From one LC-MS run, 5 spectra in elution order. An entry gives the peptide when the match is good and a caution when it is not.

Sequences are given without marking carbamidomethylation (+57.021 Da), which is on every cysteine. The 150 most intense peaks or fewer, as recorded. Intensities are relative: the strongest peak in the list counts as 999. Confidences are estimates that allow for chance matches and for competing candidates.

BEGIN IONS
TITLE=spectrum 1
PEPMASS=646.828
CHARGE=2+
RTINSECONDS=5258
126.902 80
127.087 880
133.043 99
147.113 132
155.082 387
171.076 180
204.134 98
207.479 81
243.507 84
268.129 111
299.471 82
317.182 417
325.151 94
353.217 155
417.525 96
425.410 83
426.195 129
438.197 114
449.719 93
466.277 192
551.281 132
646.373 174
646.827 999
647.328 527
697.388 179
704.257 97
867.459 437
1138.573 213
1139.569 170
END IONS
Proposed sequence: GPP(ox)GTP(ox)GPP(ox)GIP(ox)GK (moderate)
Explained peaks: 127.09 a2, 147.11 y1, 155.08 b2, 171.08 P(ox)G internal, 204.13 y2, 268.13 b3, 317.18 y3, 325.15 b4, 426.20 b5, 438.20 P(ox)GPP(ox)G internal, 551.28 P(ox)GPP(ox)GI internal, 646.83 precursor²⁺, 647.33 precursor²⁺ 13C, 697.39 y7, 867.46 y9, 1138.57 y12, 1139.57 y12 13C

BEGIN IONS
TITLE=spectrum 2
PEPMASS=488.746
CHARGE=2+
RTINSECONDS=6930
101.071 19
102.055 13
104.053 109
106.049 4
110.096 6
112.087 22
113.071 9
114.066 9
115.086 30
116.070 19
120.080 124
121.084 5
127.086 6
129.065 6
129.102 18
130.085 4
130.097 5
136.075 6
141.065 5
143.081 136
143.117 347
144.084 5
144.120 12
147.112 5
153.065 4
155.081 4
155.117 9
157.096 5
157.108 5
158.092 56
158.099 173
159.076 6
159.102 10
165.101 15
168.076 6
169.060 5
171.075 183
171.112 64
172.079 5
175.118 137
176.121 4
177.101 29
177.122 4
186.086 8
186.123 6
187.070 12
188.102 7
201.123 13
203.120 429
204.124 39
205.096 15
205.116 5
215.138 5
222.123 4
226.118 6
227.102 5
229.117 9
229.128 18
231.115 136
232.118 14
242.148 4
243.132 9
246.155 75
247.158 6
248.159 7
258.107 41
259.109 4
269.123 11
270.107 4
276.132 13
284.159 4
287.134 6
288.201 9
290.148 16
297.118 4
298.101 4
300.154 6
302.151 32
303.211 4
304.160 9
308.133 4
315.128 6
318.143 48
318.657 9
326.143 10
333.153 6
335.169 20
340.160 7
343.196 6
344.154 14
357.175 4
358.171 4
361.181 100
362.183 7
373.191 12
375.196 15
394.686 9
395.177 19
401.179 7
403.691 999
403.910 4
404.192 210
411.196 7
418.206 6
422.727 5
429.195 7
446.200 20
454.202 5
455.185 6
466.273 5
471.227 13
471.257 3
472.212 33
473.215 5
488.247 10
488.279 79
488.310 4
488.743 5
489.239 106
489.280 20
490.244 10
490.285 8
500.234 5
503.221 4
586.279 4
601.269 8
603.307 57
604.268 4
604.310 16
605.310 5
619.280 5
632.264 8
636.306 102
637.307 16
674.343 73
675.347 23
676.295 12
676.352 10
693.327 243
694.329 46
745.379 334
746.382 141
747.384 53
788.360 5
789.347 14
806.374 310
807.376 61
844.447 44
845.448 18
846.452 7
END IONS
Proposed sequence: MVAADLEAR at M+1 (high)
Molecular formula: C40H70N12O14S; Theoretical neutral mass: 974.4855 Da; Matched intensity: 32%; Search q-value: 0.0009; Taxon: Brugia malayi; Order not shown by the fragments: D5-L6
Explained peaks: 102.06 imm E, 104.05 imm M, 112.09 imm R-NH3, 157.11 y1-H2O, 158.09 y1-NH3, 175.12 y1, 176.12 y1 13C, 203.12 a2, 204.12 a2 13C, 229.13 y2-NH3, 231.12 b2, 232.12 b2 13C, 242.15 VAA internal, 246.16 y2, 247.16 y2 13C, 258.11 AAD internal, 259.11 AAD internal 13C, 300.15 ADL internal, 302.15 b3, 357.18 VAAD internal, 358.17 y3-NH3, 373.19 b4, 375.20 y3, 422.73 y8²⁺, 429.20 ADLE internal, 471.26 y4-NH3, 488.25 precursor²⁺, 586.28 y5-NH3, 603.31 y5, 604.31 y5 13C, 605.31 y5 13C2, 674.34 y6, 675.35 y6 13C, 676.35 y6 13C2, 745.38 y7, 746.38 y7 13C, 747.38 y7 13C2, 844.45 y8, 845.45 y8 13C, 846.45 y8 13C2

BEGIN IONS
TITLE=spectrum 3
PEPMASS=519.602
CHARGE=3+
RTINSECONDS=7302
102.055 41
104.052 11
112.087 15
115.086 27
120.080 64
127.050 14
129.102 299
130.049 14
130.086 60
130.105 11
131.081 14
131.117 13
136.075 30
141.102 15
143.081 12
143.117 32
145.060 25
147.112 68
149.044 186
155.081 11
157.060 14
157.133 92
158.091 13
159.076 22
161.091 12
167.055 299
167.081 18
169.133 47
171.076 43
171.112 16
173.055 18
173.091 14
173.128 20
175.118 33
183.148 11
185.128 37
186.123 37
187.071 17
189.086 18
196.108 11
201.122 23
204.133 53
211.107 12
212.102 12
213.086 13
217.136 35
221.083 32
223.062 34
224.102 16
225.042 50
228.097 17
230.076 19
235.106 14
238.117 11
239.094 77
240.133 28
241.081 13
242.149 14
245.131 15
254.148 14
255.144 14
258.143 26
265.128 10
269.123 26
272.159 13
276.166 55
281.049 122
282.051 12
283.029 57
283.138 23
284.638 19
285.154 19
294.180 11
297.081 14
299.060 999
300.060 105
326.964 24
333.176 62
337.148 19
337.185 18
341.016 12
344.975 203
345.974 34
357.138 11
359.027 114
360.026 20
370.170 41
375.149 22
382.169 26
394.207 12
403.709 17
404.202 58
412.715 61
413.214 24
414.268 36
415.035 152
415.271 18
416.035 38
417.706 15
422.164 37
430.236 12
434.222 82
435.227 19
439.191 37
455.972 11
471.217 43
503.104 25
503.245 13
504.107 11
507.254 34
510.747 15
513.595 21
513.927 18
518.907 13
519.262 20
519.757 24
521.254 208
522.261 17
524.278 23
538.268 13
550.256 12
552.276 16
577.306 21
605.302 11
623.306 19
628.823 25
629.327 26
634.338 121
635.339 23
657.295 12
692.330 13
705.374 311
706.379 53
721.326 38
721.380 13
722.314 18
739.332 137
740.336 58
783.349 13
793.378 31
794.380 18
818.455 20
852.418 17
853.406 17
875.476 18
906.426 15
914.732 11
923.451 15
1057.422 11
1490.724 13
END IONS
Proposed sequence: DGKP(ox)GPNGIAISTGEK (moderate)
Explained peaks: 102.06 imm E, 129.10 y1-H2O, 130.09 y1-NH3, 130.11 y1-H2O 13C, 145.06 a2, 147.11 y1, 173.06 b2, 242.15 GIA internal, 254.15 AIS-H2O internal, 258.14 y2-H2O, 269.12 GPN internal, 272.16 AIS internal, 283.14 b3-H2O, 284.64 b6²⁺, 285.15 NGI internal, 333.18 y3, 370.17 b8²⁺, 375.15 STGE internal, 382.17 P(ox)GPN internal, 417.71 b9-H2O²⁺, 434.22 y4, 435.23 y4 13C, 439.19 P(ox)GPNG internal, 471.22 b5, 503.25 y5-H2O, 513.60 precursor-H2O³⁺, 513.93 precursor-H2O³⁺ 13C, 521.25 y5, 522.26 y5 13C, 550.26 b6-H2O, 552.28 P(ox)GPNGI internal, 628.82 y13²⁺, 629.33 y13²⁺ 13C, 634.34 y6, 635.34 y6 13C, 705.37 y7, 706.38 y7 13C, 721.33 b8-H2O, 721.38 y15²⁺, 722.31 b8-NH3, 739.33 b8, 740.34 b8 13C, 818.46 y8, 852.42 b9, 875.48 y9, 906.43 b10-NH3, 923.45 b10

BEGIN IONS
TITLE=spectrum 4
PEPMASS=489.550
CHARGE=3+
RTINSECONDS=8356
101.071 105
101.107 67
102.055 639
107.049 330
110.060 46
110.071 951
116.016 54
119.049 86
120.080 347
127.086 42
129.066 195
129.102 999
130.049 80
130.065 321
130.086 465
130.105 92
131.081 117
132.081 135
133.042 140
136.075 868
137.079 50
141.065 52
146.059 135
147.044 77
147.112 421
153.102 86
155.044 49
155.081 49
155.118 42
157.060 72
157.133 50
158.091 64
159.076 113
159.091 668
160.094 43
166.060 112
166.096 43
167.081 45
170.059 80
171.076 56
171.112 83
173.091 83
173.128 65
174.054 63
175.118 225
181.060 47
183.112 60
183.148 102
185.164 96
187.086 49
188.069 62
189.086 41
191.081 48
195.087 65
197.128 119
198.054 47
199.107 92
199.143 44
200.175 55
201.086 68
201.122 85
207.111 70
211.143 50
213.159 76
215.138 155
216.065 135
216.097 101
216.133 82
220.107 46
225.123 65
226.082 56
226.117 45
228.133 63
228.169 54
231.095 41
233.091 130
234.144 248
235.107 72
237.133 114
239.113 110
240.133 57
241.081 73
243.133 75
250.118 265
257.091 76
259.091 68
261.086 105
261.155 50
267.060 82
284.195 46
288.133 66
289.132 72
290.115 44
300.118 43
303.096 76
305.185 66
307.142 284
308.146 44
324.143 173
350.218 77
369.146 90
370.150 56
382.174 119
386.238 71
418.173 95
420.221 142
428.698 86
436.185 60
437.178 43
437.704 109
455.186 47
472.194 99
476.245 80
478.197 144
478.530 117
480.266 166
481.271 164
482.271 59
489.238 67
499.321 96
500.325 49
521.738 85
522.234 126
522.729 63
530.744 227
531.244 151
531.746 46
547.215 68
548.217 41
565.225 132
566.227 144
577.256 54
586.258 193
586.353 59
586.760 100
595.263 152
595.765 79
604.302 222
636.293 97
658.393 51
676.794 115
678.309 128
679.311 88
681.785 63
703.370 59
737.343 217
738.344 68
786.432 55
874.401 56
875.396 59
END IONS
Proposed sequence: NYEWHTSEWSK (very high)
Molecular formula: C67H87N17O21; Theoretical neutral mass: 1465.6262 Da; Matched intensity: 43%; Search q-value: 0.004; Termini: one end was not made by the enzyme; Order not shown by the fragments: S7-E8
Explained peaks: 101.11 imm K, 102.06 imm E, 110.07 imm H, 129.10 y1-H2O, 130.09 y1-NH3, 136.08 imm Y, 137.08 imm Y 13C, 147.11 y1, 159.09 imm W, 160.09 imm W 13C, 216.13 y2-H2O, 234.14 y2, 250.12 a2, 261.09 b2-NH3, 420.22 y3, 428.70 y7-H2O²⁺, 437.70 y7²⁺, 455.19 HTSE internal, 521.74 y8-H2O²⁺, 522.23 y8-NH3²⁺, 530.74 y8²⁺, 531.24 y8²⁺ 13C, 531.75 y8²⁺ 13C2, 586.26 y9-H2O²⁺, 586.76 y9-H2O²⁺ 13C, 595.26 y9²⁺, 595.77 y9²⁺ 13C, 636.29 y5, 676.79 y10²⁺, 737.34 y6, 738.34 y6 13C, 874.40 y7

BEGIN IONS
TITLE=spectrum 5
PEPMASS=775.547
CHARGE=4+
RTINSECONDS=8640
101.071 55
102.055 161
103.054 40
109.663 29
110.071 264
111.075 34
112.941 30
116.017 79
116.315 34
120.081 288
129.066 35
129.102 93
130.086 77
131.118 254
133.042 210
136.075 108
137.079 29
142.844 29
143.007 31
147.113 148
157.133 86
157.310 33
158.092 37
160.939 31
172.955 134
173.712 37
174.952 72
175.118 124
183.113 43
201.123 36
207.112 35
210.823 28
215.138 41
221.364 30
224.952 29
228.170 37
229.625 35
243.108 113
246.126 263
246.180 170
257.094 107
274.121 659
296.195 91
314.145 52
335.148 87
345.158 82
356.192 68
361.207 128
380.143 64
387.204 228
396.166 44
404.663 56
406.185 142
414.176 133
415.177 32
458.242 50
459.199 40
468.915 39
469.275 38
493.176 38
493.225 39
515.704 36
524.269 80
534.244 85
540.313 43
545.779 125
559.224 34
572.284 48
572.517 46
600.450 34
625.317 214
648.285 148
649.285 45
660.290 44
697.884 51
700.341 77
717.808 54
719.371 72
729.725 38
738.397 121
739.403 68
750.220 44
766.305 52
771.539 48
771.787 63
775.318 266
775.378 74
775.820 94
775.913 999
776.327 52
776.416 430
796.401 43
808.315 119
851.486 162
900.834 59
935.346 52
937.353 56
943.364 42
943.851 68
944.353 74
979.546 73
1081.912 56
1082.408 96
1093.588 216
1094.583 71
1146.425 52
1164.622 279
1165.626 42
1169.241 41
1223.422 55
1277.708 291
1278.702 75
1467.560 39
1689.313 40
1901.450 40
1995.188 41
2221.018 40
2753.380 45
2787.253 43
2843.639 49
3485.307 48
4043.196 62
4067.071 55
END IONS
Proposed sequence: EFHYGGCEGN(deam)DNRFDSFEECNQACR (low) or EFHYGGCEGNDN(deam)RFDSFEECNQACR (very low)
The fragments leave the site open.
Explained peaks (best match): 101.07 imm Q, 102.06 a1, 110.07 imm H, 111.08 imm H 13C, 120.08 imm F, 133.04 imm C(cam), 136.08 imm Y, 137.08 imm Y 13C, 158.09 y1-NH3, 175.12 y1, 314.15 NQA internal, 335.15 y2, 396.17 b3-H2O, 404.66 y6²⁺, 406.19 y3, 414.18 b3, 415.18 b3 13C, 534.24 y4, 559.22 b4-H2O, 648.29 y5, 649.29 y5 13C, 808.32 y6, 935.35 b16-NH3²⁺, 937.35 y7, 943.85 b16²⁺, 944.35 b16²⁺ 13C, 1081.91 b18²⁺, 1082.41 b18²⁺ 13C, 1146.43 b19²⁺

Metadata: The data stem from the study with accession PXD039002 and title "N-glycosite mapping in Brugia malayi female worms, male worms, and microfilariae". This one is from Brugia malayi. Worm lysis in SDS/DTT, FASP trypsin digestion, optional Fbs1-GYR N-glycopeptide enrichment, PNGase F deglycosylation in 18O water; nanoLC C18 (Aurora 25 cm) 180 min gradient, Q Exactive, top-10 stepped-energy HCD, technical triplicates. Experimental condition: material: whole worms; time: adult male; treatment: PNGase F deglycosylation in 18O water; extract: total tryptic peptides (no enrichment). Proteolytic enzyme: trypsin. Data acquired on Q Exactive.